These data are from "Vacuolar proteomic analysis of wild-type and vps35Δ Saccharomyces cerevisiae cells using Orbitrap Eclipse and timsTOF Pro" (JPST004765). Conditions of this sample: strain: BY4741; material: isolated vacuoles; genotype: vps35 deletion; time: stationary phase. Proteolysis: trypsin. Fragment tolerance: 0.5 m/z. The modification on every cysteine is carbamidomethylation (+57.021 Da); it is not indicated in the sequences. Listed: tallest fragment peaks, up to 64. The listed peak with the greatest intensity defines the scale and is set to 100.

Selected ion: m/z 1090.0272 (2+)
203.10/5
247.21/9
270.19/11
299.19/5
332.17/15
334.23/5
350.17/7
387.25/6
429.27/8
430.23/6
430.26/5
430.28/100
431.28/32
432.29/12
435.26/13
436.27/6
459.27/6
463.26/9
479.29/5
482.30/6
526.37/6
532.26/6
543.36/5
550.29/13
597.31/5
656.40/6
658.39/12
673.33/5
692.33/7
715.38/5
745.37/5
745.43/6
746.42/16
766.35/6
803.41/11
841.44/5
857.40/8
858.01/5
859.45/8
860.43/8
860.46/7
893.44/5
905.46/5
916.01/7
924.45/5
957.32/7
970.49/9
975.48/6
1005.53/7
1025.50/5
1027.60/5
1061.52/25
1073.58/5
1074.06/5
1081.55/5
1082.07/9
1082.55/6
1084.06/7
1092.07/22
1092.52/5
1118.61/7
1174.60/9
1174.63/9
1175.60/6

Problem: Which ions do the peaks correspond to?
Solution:
430.28 → y_4
543.36 → y_5
658.39 → y_6
745.43 → y_7
859.45 → y_8
1061.52 → y_10
1174.60 → y_11
350.17 → b_3
463.26 → b_4
550.29 → b_5
1005.53 → b_9
1118.61 → b_10
526.37 → y_5-NH3
841.44 → y_8-H2O
332.17 → b_3-H2O
532.26 → b_5-H2O
435.26 → a_4
431.28 → y_4 isotope

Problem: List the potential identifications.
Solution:
  FSDISIDNILSDNSDIPSAR	99%

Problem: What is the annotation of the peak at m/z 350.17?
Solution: mz=350.17; ion=b_3; description=the first 3 residues (FSD), charge 1+

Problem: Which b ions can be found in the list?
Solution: b3, b4, b5, b9 and b10.

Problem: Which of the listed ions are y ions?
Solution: y4, y5, y6, y7, y8, y10 and y11.